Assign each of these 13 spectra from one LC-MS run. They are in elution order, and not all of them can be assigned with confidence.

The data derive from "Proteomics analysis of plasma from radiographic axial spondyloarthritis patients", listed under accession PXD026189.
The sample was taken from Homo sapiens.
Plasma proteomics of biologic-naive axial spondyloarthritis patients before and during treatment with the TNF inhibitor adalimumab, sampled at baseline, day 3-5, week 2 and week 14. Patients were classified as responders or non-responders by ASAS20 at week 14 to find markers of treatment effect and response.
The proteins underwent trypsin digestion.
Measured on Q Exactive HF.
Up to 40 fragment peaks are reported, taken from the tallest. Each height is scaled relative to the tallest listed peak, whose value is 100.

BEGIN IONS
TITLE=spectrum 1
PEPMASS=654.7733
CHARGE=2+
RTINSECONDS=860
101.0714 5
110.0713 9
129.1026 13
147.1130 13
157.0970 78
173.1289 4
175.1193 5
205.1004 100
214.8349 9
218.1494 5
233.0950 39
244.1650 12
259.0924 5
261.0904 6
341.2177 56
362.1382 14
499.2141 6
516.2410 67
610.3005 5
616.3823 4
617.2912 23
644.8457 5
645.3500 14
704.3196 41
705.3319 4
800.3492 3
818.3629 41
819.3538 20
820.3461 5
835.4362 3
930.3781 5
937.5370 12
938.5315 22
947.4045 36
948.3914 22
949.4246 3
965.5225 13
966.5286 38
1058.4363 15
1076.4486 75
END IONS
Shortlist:
1. TMQ(deam)ENSTPRED - 0.99
Cleavages seen: 6 of 10
Peak annotations: 205.1004 = a2; 233.0950 = b2; 259.0924 = internal-Q(deam)E; 261.0904 = internal-MQ(deam); 362.1382 = b3; 499.2141 = y4-NH3; 516.2410 = y4; 617.2912 = y5; 704.3196 = y6; 800.3492 = y7-H2O; 818.3629 = y7; 930.3781 = y8-NH3; 947.4045 = y8; 1058.4363 = y9-H2O; 1076.4486 = y9

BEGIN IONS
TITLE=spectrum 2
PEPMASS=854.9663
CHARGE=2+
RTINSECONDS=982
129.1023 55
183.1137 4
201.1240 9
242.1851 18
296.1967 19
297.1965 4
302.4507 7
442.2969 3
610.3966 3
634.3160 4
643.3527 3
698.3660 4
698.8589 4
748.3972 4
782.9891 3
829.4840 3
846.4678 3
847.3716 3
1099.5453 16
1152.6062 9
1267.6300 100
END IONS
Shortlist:
1. VTIKPAPETEKRPQD - 0.90
Cleavages seen: 5 of 14
Peak annotations: 183.1137 = b2-H2O; 201.1240 = b2; 242.1851 = internal-IK; 296.1967 = b3-H2O; 442.2969 = b4; 610.3966 = b6; 634.3160 = y11^2; 643.3527 = y5; 698.3660 = y12^2; 846.4678 = prec-NH3^2; 1099.5453 = y9; 1267.6300 = y11

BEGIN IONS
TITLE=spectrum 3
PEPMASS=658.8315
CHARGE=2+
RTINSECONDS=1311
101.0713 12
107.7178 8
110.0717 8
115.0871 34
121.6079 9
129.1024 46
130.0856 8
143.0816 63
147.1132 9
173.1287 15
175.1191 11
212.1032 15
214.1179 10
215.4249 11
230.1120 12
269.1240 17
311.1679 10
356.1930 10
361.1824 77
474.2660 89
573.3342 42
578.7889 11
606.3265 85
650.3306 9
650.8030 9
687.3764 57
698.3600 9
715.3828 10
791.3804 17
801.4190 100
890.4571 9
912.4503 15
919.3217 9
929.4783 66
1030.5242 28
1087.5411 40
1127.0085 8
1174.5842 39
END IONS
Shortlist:
1. AASGTQNNVLRGE - 0.99
Cleavages seen: 9 of 12
Peak annotations: 101.0713 = imm Q; 115.0871 = a2; 143.0816 = b2; 212.1032 = b3-H2O; 214.1179 = internal-NV; 230.1120 = b3; 269.1240 = b4-H2O; 361.1824 = y3; 474.2660 = y4; 573.3342 = y5; 578.7889 = y11-H2O^2; 687.3764 = y6; 801.4190 = y7; 912.4503 = y8-NH3; 929.4783 = y8; 1030.5242 = y9; 1087.5411 = y10; 1174.5842 = y11

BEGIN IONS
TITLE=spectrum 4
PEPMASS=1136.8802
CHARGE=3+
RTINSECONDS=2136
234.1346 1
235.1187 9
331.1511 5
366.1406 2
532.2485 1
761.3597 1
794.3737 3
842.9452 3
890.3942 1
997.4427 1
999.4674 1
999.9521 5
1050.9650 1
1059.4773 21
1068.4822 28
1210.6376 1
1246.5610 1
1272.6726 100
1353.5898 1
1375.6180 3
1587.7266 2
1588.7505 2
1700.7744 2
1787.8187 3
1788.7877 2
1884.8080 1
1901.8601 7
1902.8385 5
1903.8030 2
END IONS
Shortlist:
1. LLAAGFC(cam)PAVLC(cam)HPNSPLDEENLTQENQDR - 0.90
Cleavages seen: 10 of 29
Peak annotations: 331.1511 = y5^2; 532.2485 = y4; 890.3942 = y7; 999.9521 = y17^2; 1059.4773 = y18-H2O^2; 1068.4822 = y18^2; 1246.5610 = y10; 1375.6180 = y11; 1700.7744 = y14; 1787.8187 = y15; 1884.8080 = y16-NH3; 1901.8601 = y16

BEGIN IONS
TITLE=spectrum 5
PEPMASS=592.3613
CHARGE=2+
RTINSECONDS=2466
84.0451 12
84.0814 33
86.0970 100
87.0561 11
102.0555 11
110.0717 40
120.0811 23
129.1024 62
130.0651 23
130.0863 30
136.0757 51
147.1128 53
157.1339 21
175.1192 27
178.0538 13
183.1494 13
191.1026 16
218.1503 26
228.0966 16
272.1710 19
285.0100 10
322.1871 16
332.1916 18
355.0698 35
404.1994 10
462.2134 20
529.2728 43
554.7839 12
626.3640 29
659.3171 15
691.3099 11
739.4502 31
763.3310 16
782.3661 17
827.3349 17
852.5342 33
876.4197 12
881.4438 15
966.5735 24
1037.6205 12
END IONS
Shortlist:
1. IQ(deam)RLNILNAK - 0.60
2. IQRLN(deam)ILNAK - 0.35
Peak annotations, taking the likeliest candidate: 84.0814 = imm K-NH3; 86.0970 = imm L/I; 87.0561 = imm N; 129.1024 = y1-H2O; 130.0863 = y1-NH3; 147.1128 = y1; 218.1503 = y2; 332.1916 = y3; 626.3640 = b5; 739.4502 = b6; 852.5342 = b7; 966.5735 = b8; 1037.6205 = b9

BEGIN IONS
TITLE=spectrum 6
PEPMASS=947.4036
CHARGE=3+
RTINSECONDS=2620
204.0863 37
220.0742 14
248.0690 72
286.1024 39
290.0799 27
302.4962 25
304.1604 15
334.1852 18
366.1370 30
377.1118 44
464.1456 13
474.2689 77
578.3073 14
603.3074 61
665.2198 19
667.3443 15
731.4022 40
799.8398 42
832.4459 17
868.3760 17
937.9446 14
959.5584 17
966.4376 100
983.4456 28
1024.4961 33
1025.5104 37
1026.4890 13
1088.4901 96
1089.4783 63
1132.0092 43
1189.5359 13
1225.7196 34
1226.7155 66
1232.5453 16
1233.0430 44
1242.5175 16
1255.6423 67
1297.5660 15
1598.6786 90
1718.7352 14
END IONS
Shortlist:
1. SC(cam)ESNSPFPVHPGTAEC(cam)C(triox)TKEGLER - 0.90
Cleavages seen: 14 of 24
Peak annotations: 220.0742 = a2; 248.0690 = b2; 290.0799 = internal-C(cam)E; 304.1604 = y2; 334.1852 = internal-PVH; 377.1118 = b3; 464.1456 = b4; 474.2689 = y4; 578.3073 = internal-PFPVH; 603.3074 = y5; 665.2198 = b6; 731.4022 = y6; 799.8398 = y14^2; 832.4459 = y7; 868.3760 = y15^2; 966.4376 = y17^2; 983.4456 = y8; 1088.4901 = y19^2; 1132.0092 = y20^2; 1232.5453 = y22^2; 1233.0430 = y22^2 13C; 1242.5175 = b11; 1598.6786 = y14

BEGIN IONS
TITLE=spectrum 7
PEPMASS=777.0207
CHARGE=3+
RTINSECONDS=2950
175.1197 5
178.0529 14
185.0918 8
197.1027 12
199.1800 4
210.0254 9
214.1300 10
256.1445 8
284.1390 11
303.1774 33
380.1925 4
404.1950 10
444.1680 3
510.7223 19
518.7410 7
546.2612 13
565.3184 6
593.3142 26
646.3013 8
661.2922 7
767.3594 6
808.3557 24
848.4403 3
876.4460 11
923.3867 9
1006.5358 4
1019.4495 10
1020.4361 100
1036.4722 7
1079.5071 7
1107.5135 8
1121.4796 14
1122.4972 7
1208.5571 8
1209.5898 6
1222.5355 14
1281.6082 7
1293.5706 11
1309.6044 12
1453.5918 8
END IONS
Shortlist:
1. GRPGPQPWC(cam)ATTPN(deam)FDQDQR - 0.99
Cleavages seen: 13 of 19
Peak annotations: 175.1197 = y1; 197.1027 = b2-NH3; 214.1300 = b2; 256.1445 = internal-PW-CO; 284.1390 = internal-PW; 303.1774 = y2; 380.1925 = internal-PGPQ; 444.1680 = internal-PWC(cam); 510.7223 = y8^2; 518.7410 = b9^2; 546.2612 = y4; 565.3184 = a6; 593.3142 = b6; 646.3013 = b12-H2O^2; 661.2922 = y5; 808.3557 = y6; 876.4460 = b8; 923.3867 = y7; 1019.4495 = b9-NH3; 1020.4361 = y8; 1036.4722 = b9; 1107.5135 = b10; 1121.4796 = y9; 1208.5571 = b11; 1222.5355 = y10; 1281.6082 = a12; 1293.5706 = y11; 1309.6044 = b12; 1453.5918 = y12

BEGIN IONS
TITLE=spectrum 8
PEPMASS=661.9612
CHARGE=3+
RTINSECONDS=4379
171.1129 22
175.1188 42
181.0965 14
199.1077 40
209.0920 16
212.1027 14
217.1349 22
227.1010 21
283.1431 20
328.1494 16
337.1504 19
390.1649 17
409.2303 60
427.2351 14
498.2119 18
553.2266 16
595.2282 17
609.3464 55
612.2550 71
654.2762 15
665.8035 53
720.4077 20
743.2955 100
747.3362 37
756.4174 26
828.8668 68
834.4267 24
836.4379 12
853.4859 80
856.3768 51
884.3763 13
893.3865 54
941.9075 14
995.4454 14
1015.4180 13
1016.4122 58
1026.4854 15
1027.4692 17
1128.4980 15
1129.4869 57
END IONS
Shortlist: unidentified

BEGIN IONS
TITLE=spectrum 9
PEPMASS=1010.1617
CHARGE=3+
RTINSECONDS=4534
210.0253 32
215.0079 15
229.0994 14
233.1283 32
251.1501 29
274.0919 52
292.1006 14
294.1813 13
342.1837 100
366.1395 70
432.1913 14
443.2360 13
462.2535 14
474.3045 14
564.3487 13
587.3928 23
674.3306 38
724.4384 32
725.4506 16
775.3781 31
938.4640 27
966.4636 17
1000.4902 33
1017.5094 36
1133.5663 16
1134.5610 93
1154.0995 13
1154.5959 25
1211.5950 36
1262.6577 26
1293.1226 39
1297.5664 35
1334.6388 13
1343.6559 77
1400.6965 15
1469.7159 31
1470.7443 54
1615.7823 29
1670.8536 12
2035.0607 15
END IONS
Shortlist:
1. MPITYDNGFLFIHTDKPVYTPDQ(deam)SVK isolated at M+1 - 0.90
Cleavages seen: 10 of 25
Peak annotations: 229.0994 = b2; 251.1501 = internal-IH; 342.1837 = b3; 443.2360 = b4; 462.2535 = y4; 674.3306 = y6; 775.3781 = y7; 1134.5610 = y10; 1211.5950 = y21^2; 1262.6577 = y11; 1293.1226 = y22^2; 1334.6388 = y23-H2O^2; 1343.6559 = y23^2; 1615.7823 = y14

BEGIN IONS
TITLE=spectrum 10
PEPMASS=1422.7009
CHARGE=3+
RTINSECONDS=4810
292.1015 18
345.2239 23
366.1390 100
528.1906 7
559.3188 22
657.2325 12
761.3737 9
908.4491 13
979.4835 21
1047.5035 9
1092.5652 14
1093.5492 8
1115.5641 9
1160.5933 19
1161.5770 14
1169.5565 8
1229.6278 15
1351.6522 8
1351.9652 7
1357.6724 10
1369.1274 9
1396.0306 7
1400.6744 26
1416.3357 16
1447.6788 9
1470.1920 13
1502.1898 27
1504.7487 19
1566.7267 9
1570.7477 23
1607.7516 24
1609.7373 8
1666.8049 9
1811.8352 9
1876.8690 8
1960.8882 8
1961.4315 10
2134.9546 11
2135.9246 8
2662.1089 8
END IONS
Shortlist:
1. VLSNVESGFSLKPC(cam)ALSEIGC(cam)HM(ox)NIFQHLAFSDVDVAR isolated at M+2 - 0.70
2. VLSNVESGFSLKPC(cam)ALSEIGC(cam)HM(ox)N(deam)IFQHLAFSDVDVAR isolated at M+1 - 0.10
3. other - 0.20
Peak annotations, taking the likeliest candidate: 345.2239 = y3; 559.3188 = y5; 761.3737 = y7; 908.4491 = y8; 979.4835 = y9; 1092.5652 = y10; 1115.5641 = b11-H2O; 1229.6278 = y11; 1357.6724 = y12; 1416.3357 = prec-NH3^3; 1470.1920 = y26-CH4SO^2; 1502.1898 = y26^2; 1504.7487 = y13; 1811.8352 = y32^2

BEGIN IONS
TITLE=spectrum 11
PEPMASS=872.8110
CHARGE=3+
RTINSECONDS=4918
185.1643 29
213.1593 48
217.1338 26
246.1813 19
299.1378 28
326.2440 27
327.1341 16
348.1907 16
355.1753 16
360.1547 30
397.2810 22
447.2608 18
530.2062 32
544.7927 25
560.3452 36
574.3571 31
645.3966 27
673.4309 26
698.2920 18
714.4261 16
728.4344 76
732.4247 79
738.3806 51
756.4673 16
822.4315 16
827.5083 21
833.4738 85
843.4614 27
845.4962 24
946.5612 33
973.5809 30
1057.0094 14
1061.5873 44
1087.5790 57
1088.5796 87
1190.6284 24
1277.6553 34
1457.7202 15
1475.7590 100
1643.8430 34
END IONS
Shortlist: none found

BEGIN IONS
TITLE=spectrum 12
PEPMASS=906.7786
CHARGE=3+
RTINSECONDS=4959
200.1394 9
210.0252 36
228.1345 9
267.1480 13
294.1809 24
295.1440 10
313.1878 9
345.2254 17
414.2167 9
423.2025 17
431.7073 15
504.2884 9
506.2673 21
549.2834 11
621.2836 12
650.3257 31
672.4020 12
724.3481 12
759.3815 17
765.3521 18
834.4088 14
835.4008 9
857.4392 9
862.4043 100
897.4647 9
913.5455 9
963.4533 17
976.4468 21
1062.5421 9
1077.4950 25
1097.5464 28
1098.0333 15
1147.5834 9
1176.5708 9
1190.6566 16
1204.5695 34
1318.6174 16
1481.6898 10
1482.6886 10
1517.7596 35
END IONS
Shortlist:
1. FFQVGLVSWGLYN(deam)PC(cam)LGSADKNSR isolated at M+2 - 0.70
2. FFQVGLVSWGLYNPC(cam)LGSADKNSR isolated at M+3 - 0.20
Peak annotations, taking the likeliest candidate: 267.1480 = a2; 295.1440 = b2; 423.2025 = b3; 504.2884 = y4; 759.3815 = y7-H2O; 834.4088 = y8; 963.4533 = y17^2; 1098.0333 = y20^2; 1147.5834 = y21^2; 1204.5695 = y11; 1482.6886 = y13

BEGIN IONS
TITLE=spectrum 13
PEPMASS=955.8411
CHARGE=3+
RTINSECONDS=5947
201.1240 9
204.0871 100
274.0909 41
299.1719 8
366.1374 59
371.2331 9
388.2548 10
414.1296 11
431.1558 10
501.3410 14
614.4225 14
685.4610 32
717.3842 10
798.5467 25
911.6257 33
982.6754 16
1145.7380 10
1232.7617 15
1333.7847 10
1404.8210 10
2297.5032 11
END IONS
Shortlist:
1. WEDPGKQLYN(deam)VEATSYALLALLQLK isolated at M+1 - 0.70
2. WEDPGKQ(deam)LYNVEATSYALLALLQLK isolated at M+1 - 0.15
Peak annotations, taking the likeliest candidate: 371.2331 = y3-NH3; 388.2548 = y3; 431.1558 = b3; 501.3410 = y4; 614.4225 = y5; 685.4610 = y6; 798.5467 = y7; 911.6257 = y8; 982.6754 = y9; 1145.7380 = y10; 1232.7617 = y11; 1333.7847 = y12; 1404.8210 = y13